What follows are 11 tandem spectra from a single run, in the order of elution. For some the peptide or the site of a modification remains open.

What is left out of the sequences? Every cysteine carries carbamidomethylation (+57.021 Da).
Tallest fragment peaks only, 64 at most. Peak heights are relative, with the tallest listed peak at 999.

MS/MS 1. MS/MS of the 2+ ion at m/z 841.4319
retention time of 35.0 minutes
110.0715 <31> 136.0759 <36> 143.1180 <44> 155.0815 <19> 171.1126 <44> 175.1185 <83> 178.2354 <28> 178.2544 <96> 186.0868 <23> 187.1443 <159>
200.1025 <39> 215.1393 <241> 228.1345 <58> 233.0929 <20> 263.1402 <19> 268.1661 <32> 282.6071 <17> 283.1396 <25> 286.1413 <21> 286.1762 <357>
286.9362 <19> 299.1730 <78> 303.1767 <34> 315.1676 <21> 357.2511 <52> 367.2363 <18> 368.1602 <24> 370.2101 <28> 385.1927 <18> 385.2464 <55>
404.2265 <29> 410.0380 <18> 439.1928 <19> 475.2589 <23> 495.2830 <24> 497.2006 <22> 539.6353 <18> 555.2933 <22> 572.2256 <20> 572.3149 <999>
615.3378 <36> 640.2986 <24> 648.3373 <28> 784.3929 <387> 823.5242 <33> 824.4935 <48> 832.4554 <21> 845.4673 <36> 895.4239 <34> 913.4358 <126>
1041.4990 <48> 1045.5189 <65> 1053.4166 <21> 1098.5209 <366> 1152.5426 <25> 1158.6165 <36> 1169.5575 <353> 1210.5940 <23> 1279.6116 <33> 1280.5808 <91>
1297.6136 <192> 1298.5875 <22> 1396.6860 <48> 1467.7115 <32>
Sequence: TLAVQAGQEPDPATGAR
Certainty: firm
Other contenders: -
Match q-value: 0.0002 | Observed mass: 1680.849 Da | Cleavage: one end was not made by the enzyme
What each peak is: 143.1180 = AV-CO internal, 171.1126 = AV internal, 175.1185 = y1, 186.0868 = GQ internal, 187.1443 = a2, 200.1025 = QA internal, 215.1393 = b2, 228.1345 = VQ internal, 268.1661 = b3-H2O, 286.1762 = b3, 299.1730 = AVQ internal, 303.1767 = y3, 357.2511 = a4, 367.2363 = b4-H2O, 370.2101 = AVQA internal, 385.2464 = b4, 404.2265 = y4, 475.2589 = y5, 555.2933 = y6-NH3, 572.3149 = y6, 640.2986 = y13-H2O++, 784.3929 = y8, 895.4239 = y9-H2O, 913.4358 = y9, 1041.4990 = y10, 1098.5209 = y11, 1152.5426 = y12-NH3, 1169.5575 = y12, 1279.6116 = y13-H2O, 1280.5808 = y13-NH3, 1297.6136 = y13, 1396.6860 = y14, 1467.7115 = y15

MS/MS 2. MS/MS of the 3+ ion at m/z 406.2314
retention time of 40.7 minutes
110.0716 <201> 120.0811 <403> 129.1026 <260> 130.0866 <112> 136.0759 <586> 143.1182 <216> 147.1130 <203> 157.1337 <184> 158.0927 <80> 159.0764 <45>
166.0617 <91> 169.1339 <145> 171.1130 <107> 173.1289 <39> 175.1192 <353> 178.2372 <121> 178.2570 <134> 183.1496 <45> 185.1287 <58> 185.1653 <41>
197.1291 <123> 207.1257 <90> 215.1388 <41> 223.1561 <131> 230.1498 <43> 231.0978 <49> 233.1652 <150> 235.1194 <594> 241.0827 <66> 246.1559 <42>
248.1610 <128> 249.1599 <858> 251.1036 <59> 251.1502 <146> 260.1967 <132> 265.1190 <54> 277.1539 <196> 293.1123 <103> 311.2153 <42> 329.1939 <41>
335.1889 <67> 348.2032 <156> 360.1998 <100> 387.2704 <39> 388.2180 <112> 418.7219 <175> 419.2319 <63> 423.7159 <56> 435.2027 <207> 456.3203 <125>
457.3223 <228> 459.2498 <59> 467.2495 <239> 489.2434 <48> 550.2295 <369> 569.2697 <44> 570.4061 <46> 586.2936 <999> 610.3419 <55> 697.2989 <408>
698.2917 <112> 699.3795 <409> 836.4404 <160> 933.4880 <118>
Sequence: VALPHLPENAR
Certainty: firm
Other contenders: -
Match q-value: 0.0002 | Observed mass: 1215.672 Da | Cleavage: one end was not made by the enzyme
What each peak is: 110.0716 = H immonium, 143.1182 = a2, 158.0927 = y1-NH3, 171.1130 = b2, 175.1192 = y1, 246.1559 = y2, 348.2032 = LPH internal, 360.1998 = y3, 418.7219 = y7++, 467.2495 = y8++, 489.2434 = y4, 569.2697 = y5-NH3, 586.2936 = y5, 699.3795 = y6, 836.4404 = y7, 933.4880 = y8

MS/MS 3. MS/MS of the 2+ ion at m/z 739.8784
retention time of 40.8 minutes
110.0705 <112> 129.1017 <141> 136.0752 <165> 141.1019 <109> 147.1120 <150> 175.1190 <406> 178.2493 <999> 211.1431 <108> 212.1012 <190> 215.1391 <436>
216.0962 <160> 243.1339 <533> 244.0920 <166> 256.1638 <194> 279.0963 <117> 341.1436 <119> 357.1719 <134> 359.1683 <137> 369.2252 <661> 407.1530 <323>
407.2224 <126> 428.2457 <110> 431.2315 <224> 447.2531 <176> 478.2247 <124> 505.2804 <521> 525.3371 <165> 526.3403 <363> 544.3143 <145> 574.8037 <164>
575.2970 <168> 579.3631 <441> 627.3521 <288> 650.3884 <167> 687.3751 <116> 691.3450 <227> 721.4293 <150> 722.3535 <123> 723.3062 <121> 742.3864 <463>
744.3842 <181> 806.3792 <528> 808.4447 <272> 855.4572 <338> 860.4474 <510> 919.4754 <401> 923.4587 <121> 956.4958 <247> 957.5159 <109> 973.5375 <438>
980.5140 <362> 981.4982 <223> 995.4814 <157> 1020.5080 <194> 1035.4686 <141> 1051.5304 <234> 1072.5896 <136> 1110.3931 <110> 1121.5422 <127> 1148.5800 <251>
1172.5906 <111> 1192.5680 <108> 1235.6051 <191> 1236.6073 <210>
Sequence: YDQVIGQEVTQAK
Certainty: good
Other contenders: -
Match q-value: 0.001 | Observed mass: 1477.742 Da | Cleavage: one end was not made by the enzyme
What each peak is: 129.1017 = y1-H2O, 136.0752 = Y immonium, 147.1120 = y1, 279.0963 = b2, 407.1530 = b3, 447.2531 = y4, 860.4474 = y8, 956.4958 = y9-NH3, 973.5375 = y9, 1072.5896 = y10
Looks chimeric with: LENTTLDM(ox)LGQAR [z=2] - 175.1190 = y1, 243.1339 = b2, 357.1719 = b3, 431.2315 = y4, 544.3143 = y5, 806.3792 = y7, 1020.5080 = y9, 1235.6051 = y11

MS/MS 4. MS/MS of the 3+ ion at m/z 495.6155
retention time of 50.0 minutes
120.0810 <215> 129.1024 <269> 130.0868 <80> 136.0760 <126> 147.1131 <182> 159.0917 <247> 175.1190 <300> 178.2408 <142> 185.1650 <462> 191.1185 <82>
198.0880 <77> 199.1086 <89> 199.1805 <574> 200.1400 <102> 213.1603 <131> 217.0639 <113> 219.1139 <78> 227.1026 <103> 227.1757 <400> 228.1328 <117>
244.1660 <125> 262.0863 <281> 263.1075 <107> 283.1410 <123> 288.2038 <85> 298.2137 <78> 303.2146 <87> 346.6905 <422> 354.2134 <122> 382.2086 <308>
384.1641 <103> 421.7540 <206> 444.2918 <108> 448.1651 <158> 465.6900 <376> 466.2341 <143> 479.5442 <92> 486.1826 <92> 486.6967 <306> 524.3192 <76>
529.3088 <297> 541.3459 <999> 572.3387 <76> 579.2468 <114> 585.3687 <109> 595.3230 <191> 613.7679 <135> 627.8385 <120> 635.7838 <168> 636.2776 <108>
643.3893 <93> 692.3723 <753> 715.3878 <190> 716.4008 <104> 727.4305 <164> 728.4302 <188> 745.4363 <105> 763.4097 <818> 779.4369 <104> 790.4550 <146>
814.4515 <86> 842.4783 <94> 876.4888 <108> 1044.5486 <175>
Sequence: IVQVTEVWPEKR as its M+1 isotope
Certainty: good
Other contenders: -
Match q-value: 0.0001 | Observed mass: 1483.825 Da (M+1 peak)
What each peak is: 159.0917 = W immonium, 175.1190 = y1, 185.1650 = a2, 213.1603 = b2, 303.2146 = y2, 529.3088 = y4, 715.3878 = y5, 814.4515 = y6, 1044.5486 = y8

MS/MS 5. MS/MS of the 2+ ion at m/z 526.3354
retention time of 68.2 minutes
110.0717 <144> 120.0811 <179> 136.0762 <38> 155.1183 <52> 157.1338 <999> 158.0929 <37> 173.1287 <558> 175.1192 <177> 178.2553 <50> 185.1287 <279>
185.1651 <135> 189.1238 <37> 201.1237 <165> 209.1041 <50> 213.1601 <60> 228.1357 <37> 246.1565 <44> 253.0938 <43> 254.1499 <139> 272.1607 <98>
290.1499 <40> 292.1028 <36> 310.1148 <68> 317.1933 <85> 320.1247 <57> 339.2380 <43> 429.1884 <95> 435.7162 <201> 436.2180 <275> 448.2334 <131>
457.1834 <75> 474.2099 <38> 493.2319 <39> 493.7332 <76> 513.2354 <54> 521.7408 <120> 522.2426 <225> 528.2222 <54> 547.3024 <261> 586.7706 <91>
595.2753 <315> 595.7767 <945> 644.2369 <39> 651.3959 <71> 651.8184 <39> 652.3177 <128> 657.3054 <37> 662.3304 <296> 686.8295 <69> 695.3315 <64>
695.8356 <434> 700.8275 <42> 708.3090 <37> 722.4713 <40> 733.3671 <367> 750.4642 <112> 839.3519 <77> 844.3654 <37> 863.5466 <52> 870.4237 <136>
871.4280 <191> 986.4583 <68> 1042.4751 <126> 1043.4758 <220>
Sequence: IRPGQVVLGL
Certainty: speculative
Other contenders: -
Observed mass: 1050.656 Da
What each peak is: 189.1238 = y2, 317.1933 = b6-H2O++, 651.3959 = b6, 722.4713 = a7, 750.4642 = b7, 863.5466 = b8

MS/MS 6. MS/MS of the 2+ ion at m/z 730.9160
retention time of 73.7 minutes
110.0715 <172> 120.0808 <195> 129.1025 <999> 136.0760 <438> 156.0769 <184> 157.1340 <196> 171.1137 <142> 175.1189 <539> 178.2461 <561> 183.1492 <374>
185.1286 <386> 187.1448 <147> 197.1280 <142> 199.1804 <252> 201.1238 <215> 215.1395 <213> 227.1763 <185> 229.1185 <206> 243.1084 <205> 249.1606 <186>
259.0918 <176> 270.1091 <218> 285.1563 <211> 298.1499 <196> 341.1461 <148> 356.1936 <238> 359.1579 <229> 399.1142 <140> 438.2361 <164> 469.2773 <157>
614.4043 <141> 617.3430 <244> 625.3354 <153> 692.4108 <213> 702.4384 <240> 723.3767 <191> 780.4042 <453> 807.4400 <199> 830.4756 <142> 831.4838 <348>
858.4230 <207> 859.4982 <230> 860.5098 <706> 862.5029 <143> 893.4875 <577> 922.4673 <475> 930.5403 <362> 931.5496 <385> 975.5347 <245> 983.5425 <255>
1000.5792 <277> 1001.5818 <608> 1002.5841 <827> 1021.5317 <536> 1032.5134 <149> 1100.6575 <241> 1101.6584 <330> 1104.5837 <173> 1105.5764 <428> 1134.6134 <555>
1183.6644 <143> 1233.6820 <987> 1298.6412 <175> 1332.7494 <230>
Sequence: LAVNGILGPNTIAAH
Certainty: good
Other contenders: -
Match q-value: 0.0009 | Observed mass: 1459.817 Da | Cleavage: one end was not made by the enzyme
What each peak is: 110.0715 = H immonium, 156.0769 = y1, 157.1340 = a2, 185.1286 = b2, 298.1499 = y3, 438.2361 = b5-NH3, 723.3767 = y7, 780.4042 = y8, 893.4875 = y9, 931.5496 = b10-H2O

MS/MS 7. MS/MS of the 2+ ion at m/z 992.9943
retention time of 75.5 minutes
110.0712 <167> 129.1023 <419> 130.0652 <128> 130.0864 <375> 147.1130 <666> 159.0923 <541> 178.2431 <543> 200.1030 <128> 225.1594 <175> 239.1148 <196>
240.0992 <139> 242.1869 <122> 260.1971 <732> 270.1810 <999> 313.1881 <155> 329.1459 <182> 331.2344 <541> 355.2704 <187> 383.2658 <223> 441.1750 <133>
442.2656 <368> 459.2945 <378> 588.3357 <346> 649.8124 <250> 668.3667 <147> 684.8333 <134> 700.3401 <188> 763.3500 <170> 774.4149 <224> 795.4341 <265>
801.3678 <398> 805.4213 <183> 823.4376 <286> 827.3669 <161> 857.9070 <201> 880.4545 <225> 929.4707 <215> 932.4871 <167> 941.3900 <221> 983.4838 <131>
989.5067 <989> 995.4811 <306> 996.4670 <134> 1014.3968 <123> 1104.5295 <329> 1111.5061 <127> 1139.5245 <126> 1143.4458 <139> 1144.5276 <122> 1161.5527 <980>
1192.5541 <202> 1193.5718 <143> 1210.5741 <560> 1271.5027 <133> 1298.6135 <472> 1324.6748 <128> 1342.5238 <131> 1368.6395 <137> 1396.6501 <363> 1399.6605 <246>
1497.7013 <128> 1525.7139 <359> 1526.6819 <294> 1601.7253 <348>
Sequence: VGIISDTHGDGSAWEQALK as its M+1 isotope
Certainty: firm
Other contenders: -
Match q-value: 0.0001 | Observed mass: 1983.974 Da (M+1 peak)
What each peak is: 110.0712 = H immonium, 129.1023 = a2, 130.0864 = y1-NH3, 147.1130 = y1, 159.0923 = W immonium, 200.1030 = QA internal, 239.1148 = TH internal, 242.1869 = a3, 260.1971 = y2, 270.1810 = b3, 313.1881 = QAL internal, 329.1459 = EQA internal, 331.2344 = y3, 355.2704 = a4, 383.2658 = b4, 441.1750 = SDTH internal, 442.2656 = y4-NH3, 459.2945 = y4, 588.3357 = y5, 649.8124 = y12++, 668.3667 = b7-H2O, 700.3401 = y13++, 763.3500 = b15++, 774.4149 = y6, 795.4341 = a8, 801.3678 = y15++, 805.4213 = b8-H2O, 823.4376 = b8, 857.9070 = y16++, 880.4545 = b9, 932.4871 = y8, 983.4838 = parent-H2O++, 989.5067 = y9, 995.4811 = b10, 1104.5295 = y10, 1139.5245 = b12, 1144.5276 = y11-NH3, 1161.5527 = y11, 1192.5541 = b13-H2O, 1210.5741 = b13, 1298.6135 = y12, 1396.6501 = b14, 1399.6605 = y13, 1601.7253 = y15

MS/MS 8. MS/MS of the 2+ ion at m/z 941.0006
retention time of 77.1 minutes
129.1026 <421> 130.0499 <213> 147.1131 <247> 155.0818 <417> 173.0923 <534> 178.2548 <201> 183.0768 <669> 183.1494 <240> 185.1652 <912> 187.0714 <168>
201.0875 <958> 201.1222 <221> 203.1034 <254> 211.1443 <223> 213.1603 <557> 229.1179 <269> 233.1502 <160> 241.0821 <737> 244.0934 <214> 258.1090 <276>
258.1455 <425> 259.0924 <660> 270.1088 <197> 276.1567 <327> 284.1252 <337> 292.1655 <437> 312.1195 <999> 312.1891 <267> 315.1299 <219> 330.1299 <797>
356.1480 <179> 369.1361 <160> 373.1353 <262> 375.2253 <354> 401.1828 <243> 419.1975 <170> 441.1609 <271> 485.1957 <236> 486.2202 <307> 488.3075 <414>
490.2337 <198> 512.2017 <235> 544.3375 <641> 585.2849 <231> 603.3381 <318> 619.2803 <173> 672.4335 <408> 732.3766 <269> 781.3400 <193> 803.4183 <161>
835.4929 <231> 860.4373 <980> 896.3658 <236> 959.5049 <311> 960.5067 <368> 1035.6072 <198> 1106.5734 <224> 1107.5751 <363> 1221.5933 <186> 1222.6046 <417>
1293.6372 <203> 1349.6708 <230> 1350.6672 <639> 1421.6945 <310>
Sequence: IVEGTQSMTVYKPITTL
Certainty: good
Other contenders: -
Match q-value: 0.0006 | Observed mass: 1879.987 Da | Cleavage: one end was not made by the enzyme
What each peak is: 185.1652 = a2, 213.1603 = b2, 233.1502 = y2, 544.3375 = y5, 672.4335 = y6, 835.4929 = y7, 1035.6072 = y9

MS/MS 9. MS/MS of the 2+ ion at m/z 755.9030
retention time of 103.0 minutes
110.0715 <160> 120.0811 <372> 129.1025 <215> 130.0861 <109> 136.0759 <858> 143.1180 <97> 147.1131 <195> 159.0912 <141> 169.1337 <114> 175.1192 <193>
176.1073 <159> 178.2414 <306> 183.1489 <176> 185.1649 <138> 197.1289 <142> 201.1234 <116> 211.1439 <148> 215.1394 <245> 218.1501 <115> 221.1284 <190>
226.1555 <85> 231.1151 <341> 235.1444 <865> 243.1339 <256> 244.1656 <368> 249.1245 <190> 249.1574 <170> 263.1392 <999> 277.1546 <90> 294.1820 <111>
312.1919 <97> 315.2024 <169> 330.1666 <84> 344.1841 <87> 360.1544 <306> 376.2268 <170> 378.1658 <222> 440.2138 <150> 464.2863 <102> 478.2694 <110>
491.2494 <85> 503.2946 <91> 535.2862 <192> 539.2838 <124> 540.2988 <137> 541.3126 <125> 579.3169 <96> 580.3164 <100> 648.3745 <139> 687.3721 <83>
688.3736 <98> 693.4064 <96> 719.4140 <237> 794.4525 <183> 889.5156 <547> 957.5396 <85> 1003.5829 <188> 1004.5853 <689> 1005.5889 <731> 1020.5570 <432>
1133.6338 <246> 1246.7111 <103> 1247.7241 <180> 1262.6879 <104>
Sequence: FTELMGLALGYAPK
Certainty: firm
Other contenders: -
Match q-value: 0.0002 | Observed mass: 1509.791 Da | Cleavage: one end was not made by the enzyme
What each peak is: 120.0811 = F immonium, 129.1025 = y1-H2O, 130.0861 = y1-NH3, 136.0759 = Y immonium, 147.1131 = y1, 221.1284 = a2, 226.1555 = y2-H2O, 231.1151 = b2-H2O, 244.1656 = y2, 249.1245 = b2, 315.2024 = y3, 344.1841 = TEL internal, 360.1544 = b3-H2O, 378.1658 = b3, 478.2694 = y4, 491.2494 = b4, 535.2862 = y5, 648.3745 = y6, 719.4140 = y7, 889.5156 = y9, 1020.5570 = y10, 1133.6338 = y11, 1262.6879 = y12

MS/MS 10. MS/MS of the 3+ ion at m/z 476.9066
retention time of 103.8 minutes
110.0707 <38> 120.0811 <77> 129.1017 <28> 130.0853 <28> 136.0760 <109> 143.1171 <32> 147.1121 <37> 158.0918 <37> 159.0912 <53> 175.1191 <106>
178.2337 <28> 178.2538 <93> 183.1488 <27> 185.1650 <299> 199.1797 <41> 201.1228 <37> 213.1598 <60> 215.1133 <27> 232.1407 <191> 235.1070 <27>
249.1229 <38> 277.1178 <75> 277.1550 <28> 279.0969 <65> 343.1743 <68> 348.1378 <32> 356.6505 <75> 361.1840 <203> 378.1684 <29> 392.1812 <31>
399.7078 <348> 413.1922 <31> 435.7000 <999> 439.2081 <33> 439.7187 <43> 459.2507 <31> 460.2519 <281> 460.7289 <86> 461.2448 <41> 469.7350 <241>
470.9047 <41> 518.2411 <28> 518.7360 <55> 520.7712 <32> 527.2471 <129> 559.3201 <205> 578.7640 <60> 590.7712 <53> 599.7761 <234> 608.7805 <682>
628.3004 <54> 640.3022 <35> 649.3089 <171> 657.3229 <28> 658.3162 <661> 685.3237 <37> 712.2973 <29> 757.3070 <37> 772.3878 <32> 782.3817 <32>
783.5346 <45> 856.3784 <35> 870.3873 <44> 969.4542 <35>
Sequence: IVYDLIDVVEGR with a calcium ion in place of two protons (+37.947 Da) (unlocalised)
Certainty: good
Other contenders: -
Observed mass: 1427.698 Da
What each peak is: 136.0760 = Y immonium, 158.0918 = y1-NH3, 175.1191 = y1, 185.1650 = a2, 213.1598 = b2, 215.1133 = y2-NH3, 232.1407 = y2, 279.0969 = YD internal, 343.1743 = y3-H2O, 348.1378 = y6-NH3++, 356.6505 = y6++, 361.1840 = y3, 378.1684 = VYD internal, 392.1812 = YDL internal, 413.1922 = y7++, 460.2519 = y4, 460.7289 = y8-H2O++, 469.7350 = y8++, 470.9047 = parent-H2O+++, 518.2411 = y9-H2O++, 518.7360 = y9-NH3++, 527.2471 = y9++, 559.3201 = y5, 599.7761 = y10-H2O++, 608.7805 = y10++, 649.3089 = y11-H2O++, 658.3162 = y11++, 712.2973 = y6, 870.3873 = b7, 969.4542 = b8

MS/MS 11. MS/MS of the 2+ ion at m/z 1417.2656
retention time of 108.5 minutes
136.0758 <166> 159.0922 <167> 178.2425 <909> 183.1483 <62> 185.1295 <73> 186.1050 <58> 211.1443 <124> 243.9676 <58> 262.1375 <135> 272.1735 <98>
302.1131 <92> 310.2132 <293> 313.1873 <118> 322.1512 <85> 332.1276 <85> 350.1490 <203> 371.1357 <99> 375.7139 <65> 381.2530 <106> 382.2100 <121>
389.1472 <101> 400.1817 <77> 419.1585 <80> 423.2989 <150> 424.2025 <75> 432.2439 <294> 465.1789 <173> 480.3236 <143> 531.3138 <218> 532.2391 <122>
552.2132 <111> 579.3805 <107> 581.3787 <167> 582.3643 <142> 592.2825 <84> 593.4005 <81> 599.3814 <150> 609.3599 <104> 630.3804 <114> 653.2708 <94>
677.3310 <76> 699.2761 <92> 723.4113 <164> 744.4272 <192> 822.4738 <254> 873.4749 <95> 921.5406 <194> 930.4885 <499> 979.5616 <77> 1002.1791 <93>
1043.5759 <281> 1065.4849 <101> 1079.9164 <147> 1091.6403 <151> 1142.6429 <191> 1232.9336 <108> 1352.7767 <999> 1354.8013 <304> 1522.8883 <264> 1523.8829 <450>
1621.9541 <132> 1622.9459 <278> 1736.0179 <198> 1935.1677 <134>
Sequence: YWDSFSIGAALVGIPIVIGENVVGIDK as its M+1 isotope
Certainty: firm
Other contenders: -
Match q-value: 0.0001 | Observed mass: 2832.517 Da (M+1 peak)
What each peak is: 136.0758 = Y immonium, 159.0922 = W immonium, 262.1375 = y2, 310.2132 = PIV internal, 313.1873 = NVV internal, 322.1512 = a2, 350.1490 = b2, 371.1357 = WDS-H2O internal, 381.2530 = GIPI internal, 389.1472 = WDS internal, 400.1817 = GENV internal, 423.2989 = IPIV internal, 432.2439 = y4, 465.1789 = b3, 531.3138 = y5, 552.2132 = b4, 609.3599 = PIVIGE internal, 630.3804 = y6, 699.2761 = b5, 744.4272 = y7, 873.4749 = y8, 930.4885 = y9, 1043.5759 = y10, 1142.6429 = y11, 1352.7767 = y13, 1522.8883 = y15, 1523.8829 = y15 isotope, 1621.9541 = y16, 1622.9459 = y16 isotope

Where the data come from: Origin (species): Moorella thermoacetica ATCC 39073. Proteomics of the Moorella thermoacetica-CdS photosynthetic biohybrid system, aiming to clarify electron transport, CO2 fixation and energy production. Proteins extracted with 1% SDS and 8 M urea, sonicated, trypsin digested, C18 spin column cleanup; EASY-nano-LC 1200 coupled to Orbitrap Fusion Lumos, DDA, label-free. Recorded for this sample: strain: ATCC 39073. The protease used was trypsin. The spectra come from Orbitrap Fusion Lumos, and fragmentation was by HCD.